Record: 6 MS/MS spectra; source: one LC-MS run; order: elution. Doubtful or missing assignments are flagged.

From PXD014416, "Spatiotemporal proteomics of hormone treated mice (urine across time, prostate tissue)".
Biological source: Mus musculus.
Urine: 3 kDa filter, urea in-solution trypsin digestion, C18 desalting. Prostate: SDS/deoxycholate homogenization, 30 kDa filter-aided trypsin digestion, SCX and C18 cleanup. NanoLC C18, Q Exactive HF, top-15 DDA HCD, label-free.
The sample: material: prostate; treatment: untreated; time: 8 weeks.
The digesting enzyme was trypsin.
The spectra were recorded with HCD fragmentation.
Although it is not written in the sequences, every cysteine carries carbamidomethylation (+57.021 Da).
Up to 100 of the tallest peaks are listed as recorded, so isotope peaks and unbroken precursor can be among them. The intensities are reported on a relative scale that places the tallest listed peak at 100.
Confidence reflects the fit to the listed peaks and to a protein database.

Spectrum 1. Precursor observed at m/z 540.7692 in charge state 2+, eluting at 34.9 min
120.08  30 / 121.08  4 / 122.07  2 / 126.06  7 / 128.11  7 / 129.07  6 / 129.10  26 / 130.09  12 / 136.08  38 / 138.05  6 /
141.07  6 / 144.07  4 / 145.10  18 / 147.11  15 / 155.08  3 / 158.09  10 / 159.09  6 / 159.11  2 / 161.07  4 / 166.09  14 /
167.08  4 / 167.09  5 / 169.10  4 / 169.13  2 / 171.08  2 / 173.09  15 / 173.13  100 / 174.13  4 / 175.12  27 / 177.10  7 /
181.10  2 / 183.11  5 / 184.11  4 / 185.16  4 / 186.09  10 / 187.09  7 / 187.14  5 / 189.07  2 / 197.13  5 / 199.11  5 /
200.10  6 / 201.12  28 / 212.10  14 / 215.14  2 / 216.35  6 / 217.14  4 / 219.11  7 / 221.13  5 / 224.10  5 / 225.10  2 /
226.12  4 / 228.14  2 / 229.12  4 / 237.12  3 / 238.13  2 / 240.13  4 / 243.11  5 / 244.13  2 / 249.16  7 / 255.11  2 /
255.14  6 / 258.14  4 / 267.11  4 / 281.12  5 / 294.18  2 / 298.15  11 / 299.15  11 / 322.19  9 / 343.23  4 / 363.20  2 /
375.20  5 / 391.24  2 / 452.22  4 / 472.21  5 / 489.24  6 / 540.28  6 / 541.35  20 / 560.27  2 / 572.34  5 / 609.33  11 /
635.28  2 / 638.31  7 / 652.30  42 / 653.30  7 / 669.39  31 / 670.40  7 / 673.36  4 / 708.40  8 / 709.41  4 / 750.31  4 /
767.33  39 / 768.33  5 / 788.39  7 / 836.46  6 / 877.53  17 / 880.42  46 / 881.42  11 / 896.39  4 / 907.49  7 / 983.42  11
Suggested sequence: TVIDYNGE[+14.0157]R (fairly confident, 90%)
Elemental formula: C46H73N13O17 | Theoretical neutral mass: 1079.5247 Da | Protein's organism: Mus musculus
Labelled peaks: a2 at 173.13, y7 at 880.42, y5 at 652.30, y6 at 767.33, Imm-Y at 136.08, b2 at 201.12, y1 at 175.12, y7+i at 881.42, y1-NH3 at 158.09, y5+i at 653.30, y4 at 489.24, y4-NH3 at 472.21, y3 at 375.20, b2-H2O at 183.11, y6+i at 768.33, a2+i at 174.13, y6-NH3 at 750.31, y5-NH3 at 635.28

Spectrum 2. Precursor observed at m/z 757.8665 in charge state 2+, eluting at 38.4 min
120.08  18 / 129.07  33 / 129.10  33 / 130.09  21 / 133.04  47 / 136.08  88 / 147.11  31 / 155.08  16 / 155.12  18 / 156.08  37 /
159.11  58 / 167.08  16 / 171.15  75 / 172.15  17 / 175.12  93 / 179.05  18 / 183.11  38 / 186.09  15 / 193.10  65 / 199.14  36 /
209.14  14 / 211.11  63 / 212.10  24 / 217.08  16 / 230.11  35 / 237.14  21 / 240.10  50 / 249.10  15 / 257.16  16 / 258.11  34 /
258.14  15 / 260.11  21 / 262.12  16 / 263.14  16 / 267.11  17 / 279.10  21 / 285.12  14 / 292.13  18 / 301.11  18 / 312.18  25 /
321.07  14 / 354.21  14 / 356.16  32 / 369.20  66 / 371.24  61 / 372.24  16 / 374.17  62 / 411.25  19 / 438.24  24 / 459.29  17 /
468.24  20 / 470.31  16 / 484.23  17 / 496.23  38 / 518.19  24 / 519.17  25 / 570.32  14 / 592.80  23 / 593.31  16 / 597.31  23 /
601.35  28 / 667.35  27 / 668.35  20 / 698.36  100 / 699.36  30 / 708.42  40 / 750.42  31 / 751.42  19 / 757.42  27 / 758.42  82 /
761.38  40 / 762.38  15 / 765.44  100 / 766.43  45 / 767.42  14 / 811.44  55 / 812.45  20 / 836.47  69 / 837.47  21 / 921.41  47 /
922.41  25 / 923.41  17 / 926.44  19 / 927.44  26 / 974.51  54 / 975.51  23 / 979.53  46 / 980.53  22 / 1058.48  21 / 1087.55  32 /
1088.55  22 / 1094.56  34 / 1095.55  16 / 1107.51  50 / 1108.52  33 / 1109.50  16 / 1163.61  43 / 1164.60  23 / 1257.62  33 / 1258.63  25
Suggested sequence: QEYDE[+14.0157]AGPSIVHR (fairly confident, 90%)
Elemental formula: C65H99N19O23 | Theoretical neutral mass: 1513.7161 Da
Labelled peaks: y7 at 765.44, y1 at 175.12, Imm-Y at 136.08, y8 at 836.47, b2-H2O at 240.10, y9 at 979.53, y6 at 708.42, a2 at 230.11, y10 at 1094.56, b2 at 258.11, y11 at 1257.62, y2 at 312.18, b4-NH3 at 519.17, y11+i at 1258.63, b4-H2O at 518.19, y9+i at 980.53, y8+i at 837.47, y3 at 411.25, y10+i at 1095.55

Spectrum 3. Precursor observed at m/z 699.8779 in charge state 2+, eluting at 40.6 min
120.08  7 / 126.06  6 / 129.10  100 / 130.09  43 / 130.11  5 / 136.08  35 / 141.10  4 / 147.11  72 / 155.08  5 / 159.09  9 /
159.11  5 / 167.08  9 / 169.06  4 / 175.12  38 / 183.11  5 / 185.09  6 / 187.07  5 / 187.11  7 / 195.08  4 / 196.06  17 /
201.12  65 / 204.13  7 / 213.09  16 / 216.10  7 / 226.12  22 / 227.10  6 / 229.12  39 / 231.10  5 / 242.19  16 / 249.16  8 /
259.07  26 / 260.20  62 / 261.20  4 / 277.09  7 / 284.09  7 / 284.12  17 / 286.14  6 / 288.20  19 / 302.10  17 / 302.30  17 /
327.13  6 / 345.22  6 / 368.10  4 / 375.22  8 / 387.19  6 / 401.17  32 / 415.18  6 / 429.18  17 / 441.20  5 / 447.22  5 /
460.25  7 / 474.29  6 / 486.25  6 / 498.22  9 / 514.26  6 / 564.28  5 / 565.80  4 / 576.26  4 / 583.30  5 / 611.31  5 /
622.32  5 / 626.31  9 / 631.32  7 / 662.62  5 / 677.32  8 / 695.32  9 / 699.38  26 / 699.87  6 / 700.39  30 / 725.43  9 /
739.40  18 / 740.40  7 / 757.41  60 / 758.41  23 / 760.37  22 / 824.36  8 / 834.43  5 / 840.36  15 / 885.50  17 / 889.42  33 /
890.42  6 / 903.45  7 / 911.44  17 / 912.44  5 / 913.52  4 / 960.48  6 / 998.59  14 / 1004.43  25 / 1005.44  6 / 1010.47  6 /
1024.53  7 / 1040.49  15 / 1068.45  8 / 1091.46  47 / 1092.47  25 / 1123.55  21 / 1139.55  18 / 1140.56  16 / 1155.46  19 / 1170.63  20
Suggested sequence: none found

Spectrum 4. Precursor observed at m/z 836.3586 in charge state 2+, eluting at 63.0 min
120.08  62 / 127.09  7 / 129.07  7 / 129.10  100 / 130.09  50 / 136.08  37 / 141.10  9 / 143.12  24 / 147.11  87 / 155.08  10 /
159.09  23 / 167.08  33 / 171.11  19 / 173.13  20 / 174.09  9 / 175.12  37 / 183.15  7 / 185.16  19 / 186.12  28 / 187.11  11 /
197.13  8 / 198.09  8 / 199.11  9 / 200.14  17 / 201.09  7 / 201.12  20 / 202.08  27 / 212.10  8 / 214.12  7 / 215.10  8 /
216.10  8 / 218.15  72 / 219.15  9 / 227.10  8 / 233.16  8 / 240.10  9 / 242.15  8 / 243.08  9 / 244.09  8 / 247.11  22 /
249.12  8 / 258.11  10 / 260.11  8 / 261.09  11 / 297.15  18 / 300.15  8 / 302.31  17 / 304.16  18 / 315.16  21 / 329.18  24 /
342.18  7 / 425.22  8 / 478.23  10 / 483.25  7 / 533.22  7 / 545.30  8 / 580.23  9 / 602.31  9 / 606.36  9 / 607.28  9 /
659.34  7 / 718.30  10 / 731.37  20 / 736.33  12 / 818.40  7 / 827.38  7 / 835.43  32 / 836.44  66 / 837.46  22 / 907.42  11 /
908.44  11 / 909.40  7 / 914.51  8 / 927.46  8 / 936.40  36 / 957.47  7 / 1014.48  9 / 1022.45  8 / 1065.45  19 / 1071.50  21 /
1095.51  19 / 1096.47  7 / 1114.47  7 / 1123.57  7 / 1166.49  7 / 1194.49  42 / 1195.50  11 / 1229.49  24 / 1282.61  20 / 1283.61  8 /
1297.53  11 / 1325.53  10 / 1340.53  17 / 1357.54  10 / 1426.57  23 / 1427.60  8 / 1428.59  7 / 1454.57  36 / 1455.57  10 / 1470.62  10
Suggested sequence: NSLQDQLDEEMEAK, carrying a sodium ion in place of a proton (+21.982 Da) at an undetermined site (fairly confident, 90%)
Protein's organism: Mus musculus
Labelled peaks: y1-H2O at 129.10, y1 at 147.11, y2 at 218.15, y1-NH3 at 130.09, b10 at 1194.49, b12 at 1454.57, b8 at 936.40, b2 at 202.08, y3-H2O at 329.18, y10 at 1229.49, a12 at 1426.57, b3 at 315.16, y2-NH3 at 201.12, b9 at 1065.45, b3-H2O at 297.15, y2-H2O at 200.14, y11-NH3 at 1340.53, y6 at 736.33, a11 at 1297.53, b10+i at 1195.50, y12 at 1470.62, b12+i at 1455.57, y4 at 478.23, y6-H2O at 718.30, b11 at 1325.53, y11 at 1357.54, y5 at 607.28, a2 at 174.09, b5 at 580.23, b4-H2O at 425.22, a10 at 1166.49

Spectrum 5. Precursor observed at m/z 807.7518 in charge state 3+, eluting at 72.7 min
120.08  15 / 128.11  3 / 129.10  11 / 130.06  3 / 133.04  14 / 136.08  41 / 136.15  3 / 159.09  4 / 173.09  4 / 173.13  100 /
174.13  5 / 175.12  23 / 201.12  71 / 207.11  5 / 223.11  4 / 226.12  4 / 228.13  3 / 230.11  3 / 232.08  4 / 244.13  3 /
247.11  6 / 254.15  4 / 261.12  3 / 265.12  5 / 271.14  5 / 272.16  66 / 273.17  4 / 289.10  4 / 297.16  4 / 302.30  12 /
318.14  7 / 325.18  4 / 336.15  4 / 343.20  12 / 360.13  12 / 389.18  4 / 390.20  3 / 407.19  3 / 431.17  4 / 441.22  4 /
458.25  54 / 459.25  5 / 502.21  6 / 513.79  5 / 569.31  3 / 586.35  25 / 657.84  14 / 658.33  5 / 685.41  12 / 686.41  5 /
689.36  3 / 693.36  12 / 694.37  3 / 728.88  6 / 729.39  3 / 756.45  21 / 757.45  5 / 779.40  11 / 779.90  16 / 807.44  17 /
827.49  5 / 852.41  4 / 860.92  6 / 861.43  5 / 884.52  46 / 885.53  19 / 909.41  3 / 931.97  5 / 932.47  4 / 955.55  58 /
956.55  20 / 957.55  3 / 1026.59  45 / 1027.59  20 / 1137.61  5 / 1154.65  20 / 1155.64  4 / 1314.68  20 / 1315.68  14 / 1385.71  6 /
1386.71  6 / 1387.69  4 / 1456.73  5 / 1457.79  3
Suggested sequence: none found

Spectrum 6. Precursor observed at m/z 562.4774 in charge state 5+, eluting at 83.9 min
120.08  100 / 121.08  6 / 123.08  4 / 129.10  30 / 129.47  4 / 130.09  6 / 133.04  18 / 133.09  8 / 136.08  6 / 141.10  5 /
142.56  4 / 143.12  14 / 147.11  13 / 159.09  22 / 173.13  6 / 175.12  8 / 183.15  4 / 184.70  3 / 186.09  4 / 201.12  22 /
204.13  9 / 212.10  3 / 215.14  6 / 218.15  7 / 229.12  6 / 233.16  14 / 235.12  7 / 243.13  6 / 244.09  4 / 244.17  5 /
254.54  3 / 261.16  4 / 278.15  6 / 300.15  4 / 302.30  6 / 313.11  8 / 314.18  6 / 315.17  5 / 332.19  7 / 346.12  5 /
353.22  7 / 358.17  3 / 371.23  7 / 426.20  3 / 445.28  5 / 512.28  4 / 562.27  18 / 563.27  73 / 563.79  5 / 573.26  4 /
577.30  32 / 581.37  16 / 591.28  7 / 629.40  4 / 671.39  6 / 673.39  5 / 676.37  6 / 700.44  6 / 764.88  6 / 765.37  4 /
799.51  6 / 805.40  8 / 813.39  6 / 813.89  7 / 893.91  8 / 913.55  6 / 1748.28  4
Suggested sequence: FIQDSIFGLCPHMTEDNKDLIQGK at M+2 (tentative, 55%); or FIQDSIFGLCPHMTEDN[+0.9840]KDLIQGK at M+1 (doubtful, 35%)
Protein's organism: Mus musculus
Labelled peaks for the first candidate: Imm-F at 120.08, y1-H2O at 129.10, Imm-C(cam) at 133.04, a2 at 233.16, y1 at 147.11, y2 at 204.13, b5 at 591.28, y14^2+i at 813.89, y3 at 332.19, y14^2 at 813.39, Imm-F+i at 121.08, y3-H2O at 314.18, y1-NH3 at 130.09, y13^2 at 764.88, y4 at 445.28, y3-NH3 at 315.17, y6 at 673.39, internal TED at 346.12, b5-H2O at 573.26, b2 at 261.16, internal DNK at 358.17